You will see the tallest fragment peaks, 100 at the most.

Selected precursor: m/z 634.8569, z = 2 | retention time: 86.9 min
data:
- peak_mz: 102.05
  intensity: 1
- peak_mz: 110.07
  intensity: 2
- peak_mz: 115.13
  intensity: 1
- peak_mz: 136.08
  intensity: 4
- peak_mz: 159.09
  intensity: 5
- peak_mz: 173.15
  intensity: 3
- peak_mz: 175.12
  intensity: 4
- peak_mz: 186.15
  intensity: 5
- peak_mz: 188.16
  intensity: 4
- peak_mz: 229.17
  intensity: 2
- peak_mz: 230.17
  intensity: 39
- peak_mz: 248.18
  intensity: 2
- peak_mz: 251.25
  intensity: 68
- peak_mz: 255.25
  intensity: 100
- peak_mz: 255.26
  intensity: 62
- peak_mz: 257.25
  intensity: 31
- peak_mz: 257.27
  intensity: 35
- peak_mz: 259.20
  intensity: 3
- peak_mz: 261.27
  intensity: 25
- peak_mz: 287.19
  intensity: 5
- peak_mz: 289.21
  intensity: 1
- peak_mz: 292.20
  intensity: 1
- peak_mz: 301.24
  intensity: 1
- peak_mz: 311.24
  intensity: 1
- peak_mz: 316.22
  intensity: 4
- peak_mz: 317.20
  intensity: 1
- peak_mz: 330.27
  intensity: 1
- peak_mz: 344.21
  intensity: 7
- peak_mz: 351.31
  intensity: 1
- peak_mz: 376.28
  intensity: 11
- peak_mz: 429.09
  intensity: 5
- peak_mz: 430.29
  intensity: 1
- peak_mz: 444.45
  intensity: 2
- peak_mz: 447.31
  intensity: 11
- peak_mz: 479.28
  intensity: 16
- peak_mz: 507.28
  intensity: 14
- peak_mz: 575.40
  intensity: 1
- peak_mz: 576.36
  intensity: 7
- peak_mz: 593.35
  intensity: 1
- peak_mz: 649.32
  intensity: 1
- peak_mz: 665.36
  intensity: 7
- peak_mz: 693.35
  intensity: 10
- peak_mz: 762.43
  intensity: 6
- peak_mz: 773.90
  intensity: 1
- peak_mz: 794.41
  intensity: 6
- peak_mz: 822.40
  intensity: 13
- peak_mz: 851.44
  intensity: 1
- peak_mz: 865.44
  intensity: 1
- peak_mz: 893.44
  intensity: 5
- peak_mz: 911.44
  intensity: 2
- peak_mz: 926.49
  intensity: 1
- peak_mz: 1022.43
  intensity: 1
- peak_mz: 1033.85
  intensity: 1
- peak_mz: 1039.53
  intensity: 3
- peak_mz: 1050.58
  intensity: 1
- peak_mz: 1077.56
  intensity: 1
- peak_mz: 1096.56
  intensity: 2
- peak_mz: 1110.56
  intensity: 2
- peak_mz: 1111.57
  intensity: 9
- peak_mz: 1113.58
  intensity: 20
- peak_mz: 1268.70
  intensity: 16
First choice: (+229.16)-GGYWEAK(+229.16) (99%)
Modifications: a TMT 6/10/11-plex tag on the N-terminus and a TMT 6/10/11-plex tag on K7
Chemical formula: C54[13C]8H91N11[15N]2O15
Calculated monoisotopic mass: 1267.6967 Da
Matched intensity: 32%
Bonds covered: 6 of 6
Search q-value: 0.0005
Neutral mass: 1267.699 Da
Stretches of unproven order: none
What each peak is: [(102.05, "Imm-E"), (136.08, "Imm-Y"), (159.09, "Imm-W"), (230.17, "intact tag"), (259.20, "a1"), (287.19, "b1"), (316.22, "a2"), (344.21, "b2"), (376.28, "y1"), (430.29, "y2-NH3"), (447.31, "y2"), (479.28, "a3"), (507.28, "b3"), (576.36, "y3"), (665.36, "a4"), (693.35, "b4"), (762.43, "y4"), (794.41, "a5"), (822.40, "b5"), (865.44, "a6"), (893.44, "b6"), (1268.70, "precursor")]

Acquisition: This sample is of Cyprinodon variegatus origin. Recorded for this sample: run type: fraction series; material: liver; sex: male; TMT mix: 5 ethinyl estradiol 100 ng/L pools and 5 solvent control (DMSO) pools; time: 7 days exposure. The protein sample was treated with trypsin for digestion. Analysis was carried out on LTQ Orbitrap Elite.